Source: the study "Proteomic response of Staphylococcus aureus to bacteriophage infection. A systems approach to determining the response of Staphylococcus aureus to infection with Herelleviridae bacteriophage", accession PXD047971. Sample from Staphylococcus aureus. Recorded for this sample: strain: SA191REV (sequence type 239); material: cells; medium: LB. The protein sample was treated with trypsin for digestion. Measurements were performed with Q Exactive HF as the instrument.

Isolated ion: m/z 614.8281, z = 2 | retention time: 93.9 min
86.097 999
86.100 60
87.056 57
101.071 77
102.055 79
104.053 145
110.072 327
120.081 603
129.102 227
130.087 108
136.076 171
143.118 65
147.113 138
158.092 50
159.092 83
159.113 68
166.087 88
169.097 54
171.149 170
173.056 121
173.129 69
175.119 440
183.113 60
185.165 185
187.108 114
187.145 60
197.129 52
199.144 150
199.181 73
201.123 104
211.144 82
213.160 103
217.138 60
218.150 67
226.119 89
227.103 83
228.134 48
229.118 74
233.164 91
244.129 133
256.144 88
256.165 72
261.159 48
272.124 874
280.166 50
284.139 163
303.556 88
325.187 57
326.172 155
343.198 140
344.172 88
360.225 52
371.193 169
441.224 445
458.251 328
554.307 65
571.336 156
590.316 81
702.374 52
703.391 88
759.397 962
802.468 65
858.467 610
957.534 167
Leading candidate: GDVVVGMLPWR
Conf.: high, 99%
Lower-ranked matches: none in contention
Mods: none
Molecular formula: C56H89N15O14S
Theoretical neutral mass: 1227.6434 Da
Explained intensity: 62%
Bonds covered: 8 of 10
Observed mass: 1227.642 Da
Order not shown by the fragments: G1-D2, P9-W10
What each peak is: Imm-L/I at 86.10, Imm-M at 104.05, y_1-NH3 at 158.09, Imm-W at 159.09, int VV-CO at 171.15, b_2 at 173.06, y_1 at 175.12, int VV at 199.14, int LP at 211.14, a_3 at 244.13, int PW-CO at 256.14, int VVG at 256.17, b_3 at 272.12, int PW at 284.14, a_4 at 343.20, y_2-NH3 at 344.17, b_4 at 371.19, y_3-NH3 at 441.22, y_3 at 458.25, y_4-NH3 at 554.31, y_4 at 571.34, y_5 at 702.37, y_6 at 759.40, y_7 at 858.47, y_8 at 957.53